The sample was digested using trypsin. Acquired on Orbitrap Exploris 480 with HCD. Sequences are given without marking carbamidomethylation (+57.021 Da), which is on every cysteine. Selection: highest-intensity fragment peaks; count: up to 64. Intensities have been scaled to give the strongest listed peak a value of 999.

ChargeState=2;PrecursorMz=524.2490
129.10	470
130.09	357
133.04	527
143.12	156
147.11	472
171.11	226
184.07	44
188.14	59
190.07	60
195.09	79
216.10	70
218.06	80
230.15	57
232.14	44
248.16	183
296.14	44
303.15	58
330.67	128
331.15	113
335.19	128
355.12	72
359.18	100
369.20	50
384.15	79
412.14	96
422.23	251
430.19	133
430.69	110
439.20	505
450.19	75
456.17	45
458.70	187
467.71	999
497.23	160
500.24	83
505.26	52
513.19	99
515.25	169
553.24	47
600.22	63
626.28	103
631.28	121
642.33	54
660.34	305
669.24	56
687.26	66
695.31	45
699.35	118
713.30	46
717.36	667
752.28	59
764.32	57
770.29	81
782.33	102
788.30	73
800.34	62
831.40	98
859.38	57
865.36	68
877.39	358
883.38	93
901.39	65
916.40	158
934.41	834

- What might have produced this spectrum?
  - LGCGHTSSTK (99%)

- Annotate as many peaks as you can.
  147.11 [y1]; 248.16 [y2]; 335.19 [y3]; 422.23 [y4]; 660.34 [y6]; 330.67 [y6²⁺]; 717.36 [y7]; 359.18 [y7²⁺]; 877.39 [y8]; 439.20 [y8²⁺]; 934.41 [y9]; 467.71 [y9²⁺]; 171.11 [b2]; 331.15 [b3]; 626.28 [b6]; 713.30 [b7]; 800.34 [b8]; 901.39 [b9]; 129.10 [y1-H2O]; 130.09 [y1-NH3]; 230.15 [y2-H2O]; 505.26 [y5-H2O]; 642.33 [y6-H2O]; 699.35 [y7-H2O]; 859.38 [y8-H2O]; 430.19 [y8-H2O²⁺]; 430.69 [y8-NH3²⁺]; 916.40 [y9-H2O]; 458.70 [y9-H2O²⁺]; 782.33 [b8-H2O]; 883.38 [b9-H2O]; 143.12 [a2]; 303.15 [a3]; 515.25 [precursor-H2O²⁺]; 190.07 [int(GC-CO)]; 195.09 [int(GH)]; 218.06 [int(GC)]; 296.14 [int(GHT)]; 355.12 [int(CGH)]; 412.14 [int(GCGH)]; 456.17 [int(CGHT)]; 133.04 [imm C(cam)]

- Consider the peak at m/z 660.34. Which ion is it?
  The peak at m/z 660.34 belongs to y6, i.e. the last 6 residues (HTSSTK), charge 1+.

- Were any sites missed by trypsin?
  No missed cleavages.

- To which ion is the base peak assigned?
  The ion at m/z 467.71 is y9²⁺, corresponding to the last 9 residues (GCGHTSSTK), charge 2+.